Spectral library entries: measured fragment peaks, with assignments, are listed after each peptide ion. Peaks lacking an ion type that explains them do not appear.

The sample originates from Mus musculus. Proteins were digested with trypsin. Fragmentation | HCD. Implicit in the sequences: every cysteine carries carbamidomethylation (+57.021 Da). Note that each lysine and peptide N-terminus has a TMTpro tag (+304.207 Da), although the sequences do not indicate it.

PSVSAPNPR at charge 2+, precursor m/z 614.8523
158.09 10 y1-NH3
175.12 13 y1
255.15 100 y2-NH3
272.17 56 y2
305.21 34 cleaved tag
369.19 21 y3-NH3
466.24 29 y4-NH3
483.27 40 y4
489.30 27 b2
537.28 7 y5-NH3
554.31 21 y5
560.37 19 a3
570.36 7 b3-H2O
588.37 33 b3
605.84 33 prec-H2O^2
641.34 56 y6
657.39 10 b4-H2O
675.40 44 b4
718.44 11 a5
728.42 29 b5-H2O
740.41 18 y7
746.44 83 b5
827.44 35 y8
929.54 10 a7
957.53 77 b7
Probability: 99%

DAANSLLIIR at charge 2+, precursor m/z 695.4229
158.09 4 y1-NH3
175.12 50 y1
271.18 8 y2-NH3
288.20 6 y2
305.21 4 cleaved tag
384.26 7 y3-NH3
401.29 5 y3
420.24 32 b1
491.28 9 b2
514.37 4 y4
562.31 7 b3
627.46 4 y5
676.36 9 b4
686.42 11 prec-H2O^2
686.91 8 prec-NH3^2
714.49 6 y6
745.38 9 b5-H2O
763.39 25 b5
811.50 5 y7-NH3
828.53 7 y7
848.48 4 a6
858.47 8 b6-H2O
876.47 28 b6
899.56 10 y8
970.60 100 y9
989.56 39 b7
1102.64 23 b8
1215.72 12 b9
Probability: 99%